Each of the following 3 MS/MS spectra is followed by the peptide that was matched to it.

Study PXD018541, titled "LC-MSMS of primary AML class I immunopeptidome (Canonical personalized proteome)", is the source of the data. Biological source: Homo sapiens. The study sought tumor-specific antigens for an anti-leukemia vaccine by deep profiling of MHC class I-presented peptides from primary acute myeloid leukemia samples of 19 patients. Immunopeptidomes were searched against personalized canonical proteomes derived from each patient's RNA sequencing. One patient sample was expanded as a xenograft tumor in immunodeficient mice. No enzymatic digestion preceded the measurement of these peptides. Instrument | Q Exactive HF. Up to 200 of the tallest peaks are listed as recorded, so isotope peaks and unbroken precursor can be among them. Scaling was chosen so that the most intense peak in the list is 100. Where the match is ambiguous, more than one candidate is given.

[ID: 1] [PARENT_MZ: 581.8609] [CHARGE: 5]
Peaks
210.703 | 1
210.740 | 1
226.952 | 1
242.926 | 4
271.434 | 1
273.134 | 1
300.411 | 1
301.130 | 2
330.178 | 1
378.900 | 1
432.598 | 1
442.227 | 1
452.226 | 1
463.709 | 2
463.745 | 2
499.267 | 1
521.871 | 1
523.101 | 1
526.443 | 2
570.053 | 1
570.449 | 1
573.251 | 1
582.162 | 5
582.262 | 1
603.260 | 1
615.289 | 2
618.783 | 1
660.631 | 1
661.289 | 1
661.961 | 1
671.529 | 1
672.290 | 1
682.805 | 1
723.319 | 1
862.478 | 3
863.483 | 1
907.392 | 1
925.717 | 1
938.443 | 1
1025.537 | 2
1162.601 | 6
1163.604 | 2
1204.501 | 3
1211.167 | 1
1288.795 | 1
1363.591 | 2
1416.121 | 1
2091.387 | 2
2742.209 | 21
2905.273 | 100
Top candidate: YDRYRGDYDRFYGRDYEYNRY (0.90)
Mods: none; Molecular formula: C131H173N37O40; Bonds covered: 6 of 20; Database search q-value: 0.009; Residues the ladder does not order: D2-D7, Y8-D9, R10-D15, Y16-E17, N19-Y21
Interpreted peaks: p at 2905.27, y20 at 2742.21, b9 at 1204.50, y4 at 615.29, b7++ at 463.71, y14+++ at 660.63, y6 at 907.39, y3 at 452.23, b10-NH3++ at 672.29

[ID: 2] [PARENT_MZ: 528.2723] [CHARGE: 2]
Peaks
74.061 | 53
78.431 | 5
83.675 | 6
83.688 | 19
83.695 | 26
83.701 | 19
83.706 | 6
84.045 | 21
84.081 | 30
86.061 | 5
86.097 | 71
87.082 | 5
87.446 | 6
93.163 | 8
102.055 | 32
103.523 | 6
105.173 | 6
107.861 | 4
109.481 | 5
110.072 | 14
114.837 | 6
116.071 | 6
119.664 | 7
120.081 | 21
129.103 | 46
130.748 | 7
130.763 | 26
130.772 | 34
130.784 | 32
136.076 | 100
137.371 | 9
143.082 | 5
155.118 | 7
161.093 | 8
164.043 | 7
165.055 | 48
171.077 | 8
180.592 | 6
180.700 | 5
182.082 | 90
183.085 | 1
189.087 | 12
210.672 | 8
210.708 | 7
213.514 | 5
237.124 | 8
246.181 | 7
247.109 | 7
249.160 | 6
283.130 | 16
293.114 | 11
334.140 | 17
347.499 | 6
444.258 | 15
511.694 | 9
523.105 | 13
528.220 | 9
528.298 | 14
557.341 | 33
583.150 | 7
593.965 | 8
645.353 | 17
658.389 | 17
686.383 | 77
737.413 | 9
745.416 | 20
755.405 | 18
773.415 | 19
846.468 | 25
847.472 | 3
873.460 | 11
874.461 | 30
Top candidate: SRSLLESTY (0.99)
Mods: none; Molecular formula: C45H74N12O17; Bonds covered: 5 of 8; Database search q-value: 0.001; Residues the ladder does not order: S1-L4
Interpreted peaks: Imm-Y at 136.08, y1 at 182.08, b6 at 686.38, Imm-L/I at 86.10, Imm-T at 74.06, b5 at 557.34, Imm-E at 102.06, b8 at 874.46, a8 at 846.47, Imm-E-H2O at 84.05, a7 at 745.42, b7 at 773.42, b7-H2O at 755.41, a6 at 658.39, y2 at 283.13, b4 at 444.26, a8 isotope at 847.47, y1 isotope at 183.09

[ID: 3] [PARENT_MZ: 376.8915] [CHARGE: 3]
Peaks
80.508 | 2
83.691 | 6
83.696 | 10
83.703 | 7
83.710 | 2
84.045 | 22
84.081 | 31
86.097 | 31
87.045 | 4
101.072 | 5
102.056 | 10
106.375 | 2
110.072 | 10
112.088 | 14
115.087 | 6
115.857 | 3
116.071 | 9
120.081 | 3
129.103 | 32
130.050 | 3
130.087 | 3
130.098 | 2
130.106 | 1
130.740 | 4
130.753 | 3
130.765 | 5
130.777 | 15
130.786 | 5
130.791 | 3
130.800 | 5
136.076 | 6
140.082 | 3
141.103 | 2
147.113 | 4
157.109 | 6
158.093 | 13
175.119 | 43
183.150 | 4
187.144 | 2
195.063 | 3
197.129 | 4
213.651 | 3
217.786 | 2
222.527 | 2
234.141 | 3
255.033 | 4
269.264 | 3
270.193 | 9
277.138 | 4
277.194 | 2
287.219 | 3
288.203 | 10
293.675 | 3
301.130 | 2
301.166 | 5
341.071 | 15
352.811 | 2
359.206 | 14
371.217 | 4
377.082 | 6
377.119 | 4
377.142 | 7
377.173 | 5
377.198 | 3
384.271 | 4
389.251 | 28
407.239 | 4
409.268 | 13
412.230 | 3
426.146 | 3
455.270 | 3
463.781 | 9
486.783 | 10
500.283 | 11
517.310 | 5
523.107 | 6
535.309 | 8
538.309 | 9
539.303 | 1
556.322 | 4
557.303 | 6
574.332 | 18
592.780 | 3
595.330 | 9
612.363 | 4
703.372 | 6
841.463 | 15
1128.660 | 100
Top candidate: RLREGQTLR (0.99)
Mods: none; Molecular formula: C46H85N19O14; Bonds covered: 8 of 8; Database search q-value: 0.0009; Residues the ladder does not order: none
Interpreted peaks: p at 1128.66, y1 at 175.12, Imm-L/I at 86.10, y3 at 389.25, Imm-E-H2O at 84.05, y5 at 574.33, b7 at 841.46, Imm-R-NH3 at 112.09, b3-NH3 at 409.27, y1-NH3 at 158.09, y4-NH3 at 500.28, y8++ at 486.78, Imm-E at 102.06, y2 at 288.20, b2 at 270.19, b4-NH3 at 538.31, b5-NH3 at 595.33, y1-H2O at 157.11, y6 at 703.37, y5-NH3 at 557.30, Imm-Q at 101.07, y4 at 517.31, p-NH3+++ at 371.22, y5-H2O at 556.32, b5 at 612.36, b7-H2O++ at 412.23, b3++ at 213.65